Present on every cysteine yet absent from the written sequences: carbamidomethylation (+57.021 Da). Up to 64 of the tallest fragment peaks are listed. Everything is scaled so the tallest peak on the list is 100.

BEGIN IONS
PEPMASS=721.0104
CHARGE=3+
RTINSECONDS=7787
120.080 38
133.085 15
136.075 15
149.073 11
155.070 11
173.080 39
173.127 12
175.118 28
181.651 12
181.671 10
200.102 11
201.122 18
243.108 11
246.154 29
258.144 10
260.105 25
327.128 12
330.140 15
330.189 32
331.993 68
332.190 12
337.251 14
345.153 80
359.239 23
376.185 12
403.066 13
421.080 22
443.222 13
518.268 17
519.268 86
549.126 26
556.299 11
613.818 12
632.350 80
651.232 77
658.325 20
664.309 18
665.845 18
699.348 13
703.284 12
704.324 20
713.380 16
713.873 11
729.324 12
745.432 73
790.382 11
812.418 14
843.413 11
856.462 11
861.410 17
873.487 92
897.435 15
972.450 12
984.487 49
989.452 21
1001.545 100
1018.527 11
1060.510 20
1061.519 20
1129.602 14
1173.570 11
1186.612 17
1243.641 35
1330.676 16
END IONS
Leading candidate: MQPGGDMSALLAQAQQMQQK
How sure: toss-up
Fragment ions: 258.144 [y2-17]; 260.105 [b2]; 713.873 [y13-18(2+)]; 790.382 [y6]; 861.410 [y7]; 972.450 [y8-17]; 1060.510 [y9]; 1061.519 [y9 isotope]

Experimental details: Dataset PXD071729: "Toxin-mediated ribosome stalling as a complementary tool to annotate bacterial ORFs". Taxonomy: Mycobacterium tuberculosis H37Rv. Digested with trypsin. The mass spectrometer used for acquisition was Orbitrap Eclipse.